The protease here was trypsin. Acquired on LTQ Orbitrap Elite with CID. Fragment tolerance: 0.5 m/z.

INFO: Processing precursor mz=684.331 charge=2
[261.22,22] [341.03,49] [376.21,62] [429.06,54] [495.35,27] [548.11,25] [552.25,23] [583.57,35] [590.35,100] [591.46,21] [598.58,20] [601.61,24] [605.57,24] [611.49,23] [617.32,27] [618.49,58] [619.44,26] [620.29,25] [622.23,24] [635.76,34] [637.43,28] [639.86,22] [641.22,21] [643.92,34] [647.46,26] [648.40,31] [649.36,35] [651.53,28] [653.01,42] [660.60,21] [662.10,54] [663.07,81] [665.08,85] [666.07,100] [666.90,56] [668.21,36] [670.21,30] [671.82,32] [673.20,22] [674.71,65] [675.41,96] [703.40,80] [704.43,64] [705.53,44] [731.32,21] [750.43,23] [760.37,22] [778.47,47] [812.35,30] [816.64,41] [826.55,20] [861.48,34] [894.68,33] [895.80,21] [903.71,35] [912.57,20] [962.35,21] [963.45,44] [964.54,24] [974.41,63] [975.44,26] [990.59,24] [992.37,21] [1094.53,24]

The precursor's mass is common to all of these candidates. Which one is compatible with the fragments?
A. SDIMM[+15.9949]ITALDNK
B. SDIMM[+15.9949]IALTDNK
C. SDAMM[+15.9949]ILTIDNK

Candidate C. The counts of b and y ions that match are 5 for A, 7 for B and 14 for C.

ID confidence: probable, 95%
Explained peaks: 261.22 -> y2; 376.21 -> y3; 548.11 -> y9++; 552.25 -> b5; 583.57 -> y10++; 590.35 -> y5; 591.46 -> y5 isotope; 675.41 -> prec-H2O++; 703.40 -> y6; 760.37 -> b7-H2O; 778.47 -> b7; 816.64 -> y7; 963.45 -> y8; 964.54 -> y8 isotope; 992.37 -> b9; 1094.53 -> y9